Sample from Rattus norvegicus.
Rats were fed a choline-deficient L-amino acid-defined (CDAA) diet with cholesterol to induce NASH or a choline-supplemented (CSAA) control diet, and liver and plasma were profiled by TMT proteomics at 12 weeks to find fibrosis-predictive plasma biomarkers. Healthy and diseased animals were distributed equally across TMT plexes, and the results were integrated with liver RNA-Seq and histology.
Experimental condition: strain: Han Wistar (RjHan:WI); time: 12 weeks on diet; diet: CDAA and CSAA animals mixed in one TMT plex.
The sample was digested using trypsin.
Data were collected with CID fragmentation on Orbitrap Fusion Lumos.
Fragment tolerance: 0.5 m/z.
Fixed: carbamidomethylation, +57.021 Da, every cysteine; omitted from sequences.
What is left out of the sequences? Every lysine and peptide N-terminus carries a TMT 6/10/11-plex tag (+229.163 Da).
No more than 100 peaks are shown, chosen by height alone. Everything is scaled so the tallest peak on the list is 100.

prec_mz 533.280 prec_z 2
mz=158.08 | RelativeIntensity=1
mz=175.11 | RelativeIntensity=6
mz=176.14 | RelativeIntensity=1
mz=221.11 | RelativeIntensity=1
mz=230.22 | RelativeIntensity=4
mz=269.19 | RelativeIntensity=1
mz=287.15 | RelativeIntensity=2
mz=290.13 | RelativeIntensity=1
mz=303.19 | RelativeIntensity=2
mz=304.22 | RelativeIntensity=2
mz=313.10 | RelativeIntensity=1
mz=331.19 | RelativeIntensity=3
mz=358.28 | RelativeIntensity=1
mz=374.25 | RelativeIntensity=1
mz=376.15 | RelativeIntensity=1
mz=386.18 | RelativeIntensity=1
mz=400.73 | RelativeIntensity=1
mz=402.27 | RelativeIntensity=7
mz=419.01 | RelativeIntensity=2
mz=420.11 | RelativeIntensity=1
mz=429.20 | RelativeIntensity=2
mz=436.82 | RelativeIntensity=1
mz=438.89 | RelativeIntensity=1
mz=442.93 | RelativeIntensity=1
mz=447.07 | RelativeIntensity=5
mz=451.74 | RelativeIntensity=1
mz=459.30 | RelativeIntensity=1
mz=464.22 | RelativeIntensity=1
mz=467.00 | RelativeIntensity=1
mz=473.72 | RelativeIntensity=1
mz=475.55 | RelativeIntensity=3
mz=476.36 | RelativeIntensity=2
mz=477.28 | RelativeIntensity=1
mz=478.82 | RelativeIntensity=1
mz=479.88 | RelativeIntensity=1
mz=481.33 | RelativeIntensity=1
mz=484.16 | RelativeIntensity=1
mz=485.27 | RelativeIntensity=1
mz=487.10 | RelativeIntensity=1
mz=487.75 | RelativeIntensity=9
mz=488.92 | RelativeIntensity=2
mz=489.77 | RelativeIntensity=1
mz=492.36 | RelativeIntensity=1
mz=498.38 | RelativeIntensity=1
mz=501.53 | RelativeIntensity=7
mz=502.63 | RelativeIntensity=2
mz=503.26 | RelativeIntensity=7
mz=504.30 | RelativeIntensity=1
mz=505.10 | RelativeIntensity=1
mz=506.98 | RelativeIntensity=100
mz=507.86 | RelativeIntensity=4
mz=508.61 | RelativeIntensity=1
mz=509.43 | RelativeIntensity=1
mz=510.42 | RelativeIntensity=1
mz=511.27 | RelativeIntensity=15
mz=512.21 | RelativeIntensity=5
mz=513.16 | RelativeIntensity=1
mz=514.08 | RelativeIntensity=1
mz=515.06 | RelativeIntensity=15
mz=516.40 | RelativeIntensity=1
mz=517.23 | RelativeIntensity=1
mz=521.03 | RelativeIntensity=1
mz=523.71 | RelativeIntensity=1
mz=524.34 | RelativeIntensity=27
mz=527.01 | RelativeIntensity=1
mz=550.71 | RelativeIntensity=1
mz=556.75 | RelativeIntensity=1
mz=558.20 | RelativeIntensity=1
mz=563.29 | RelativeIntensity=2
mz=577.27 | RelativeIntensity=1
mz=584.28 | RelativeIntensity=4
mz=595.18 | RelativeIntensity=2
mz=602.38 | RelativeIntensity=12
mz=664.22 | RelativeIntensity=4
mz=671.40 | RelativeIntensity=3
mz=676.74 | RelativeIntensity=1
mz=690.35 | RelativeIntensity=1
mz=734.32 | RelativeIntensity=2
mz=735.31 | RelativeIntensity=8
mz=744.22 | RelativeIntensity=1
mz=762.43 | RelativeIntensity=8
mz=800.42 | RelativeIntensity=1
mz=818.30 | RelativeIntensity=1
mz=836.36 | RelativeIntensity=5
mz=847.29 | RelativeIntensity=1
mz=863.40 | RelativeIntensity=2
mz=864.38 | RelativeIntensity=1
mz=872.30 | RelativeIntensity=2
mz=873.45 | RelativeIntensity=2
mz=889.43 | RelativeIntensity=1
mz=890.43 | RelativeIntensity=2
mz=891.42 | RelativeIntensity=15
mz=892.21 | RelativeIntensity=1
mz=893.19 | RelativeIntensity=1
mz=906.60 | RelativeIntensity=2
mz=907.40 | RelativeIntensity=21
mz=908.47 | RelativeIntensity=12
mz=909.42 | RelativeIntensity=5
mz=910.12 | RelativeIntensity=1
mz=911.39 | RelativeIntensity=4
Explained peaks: [(175.11, "y1 +R"), (563.29, "y4 +VCE"), (664.22, "y5 +T"), (735.31, "y6 +A"), (331.19, "b1 +T"), (402.27, "b2 +A"), (503.26, "b3 +T"), (602.38, "b4 +V"), (762.43, "b5 +C"), (891.42, "b6 +E"), (287.15, "y2-NH3"), (447.07, "y3-NH3"), (584.28, "b4-H2O"), (303.19, "a1"), (863.40, "a6"), (524.34, "parent-H2O²⁺"), (504.30, "b3 isotope")]
Peptide candidates:
* TATVCER, near certain
Modifications: only the fixed ones | Molecular formula: C40[13C]4H77N12[15N]O15S | Share of listed intensity explained: 29% | Neutral mass: 1064.545 Da | Order not fixed by the main ion series: none